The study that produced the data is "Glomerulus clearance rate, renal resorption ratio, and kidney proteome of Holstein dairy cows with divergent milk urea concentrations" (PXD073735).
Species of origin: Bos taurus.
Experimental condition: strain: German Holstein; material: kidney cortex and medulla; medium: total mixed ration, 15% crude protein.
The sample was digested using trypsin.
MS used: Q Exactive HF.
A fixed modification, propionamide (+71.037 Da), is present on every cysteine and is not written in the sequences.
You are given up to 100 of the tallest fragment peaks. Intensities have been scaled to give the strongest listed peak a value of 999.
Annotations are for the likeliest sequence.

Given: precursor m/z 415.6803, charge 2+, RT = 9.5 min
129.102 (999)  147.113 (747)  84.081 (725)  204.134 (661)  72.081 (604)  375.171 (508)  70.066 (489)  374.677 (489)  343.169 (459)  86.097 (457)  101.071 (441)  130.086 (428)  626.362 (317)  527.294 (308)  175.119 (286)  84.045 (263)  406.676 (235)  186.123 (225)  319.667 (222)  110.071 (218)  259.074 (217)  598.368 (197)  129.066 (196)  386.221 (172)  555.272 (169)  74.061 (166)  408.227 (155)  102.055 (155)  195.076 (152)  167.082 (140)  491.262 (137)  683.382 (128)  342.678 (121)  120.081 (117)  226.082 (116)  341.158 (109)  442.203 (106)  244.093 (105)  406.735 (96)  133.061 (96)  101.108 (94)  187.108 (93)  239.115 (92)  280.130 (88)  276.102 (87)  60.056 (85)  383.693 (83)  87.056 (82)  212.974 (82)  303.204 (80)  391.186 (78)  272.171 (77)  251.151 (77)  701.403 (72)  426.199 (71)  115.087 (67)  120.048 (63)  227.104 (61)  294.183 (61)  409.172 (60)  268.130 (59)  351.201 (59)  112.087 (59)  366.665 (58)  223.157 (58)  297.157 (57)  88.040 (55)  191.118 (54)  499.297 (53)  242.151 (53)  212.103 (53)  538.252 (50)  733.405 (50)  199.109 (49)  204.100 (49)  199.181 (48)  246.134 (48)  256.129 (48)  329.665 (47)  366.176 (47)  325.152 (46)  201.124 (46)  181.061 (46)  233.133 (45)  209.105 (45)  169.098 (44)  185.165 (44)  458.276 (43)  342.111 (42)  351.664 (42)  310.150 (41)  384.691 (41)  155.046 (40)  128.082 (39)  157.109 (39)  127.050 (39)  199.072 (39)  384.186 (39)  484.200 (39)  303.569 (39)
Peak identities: 147.11 -> y1 +K | 294.18 -> y2 +F | 351.20 -> y3 +G | 408.23 -> y4 +G | 276.10 -> b2 +QM[Oxidation] | 129.10 -> y1-H2O | 130.09 -> y1-NH3 | 491.26 -> y5-CH4SO | 212.10 -> b2-CH4SO | 259.07 -> b2-NH3 | 101.07 -> a1 | 406.68 -> parent-H2O++ | 84.05 -> Q-NH3 immonium | 84.08 -> K-NH3 immonium | 101.11 -> K immonium | 120.08 -> F immonium
Putative peptide: QM[Oxidation]M[Oxidation]GGFK
Certainty: firm, 99%
Could also be: none close
Monoisotopic mass: 829.3462 Da; Cleavages seen: 5 of 6; From protein: Protein kinase C and casein kinase substrate in neurons 2 (PACSIN2, Q1RMR9); Residues: 123-129; Taxon: Bos taurus; Stretches of unproven order: Q1-M2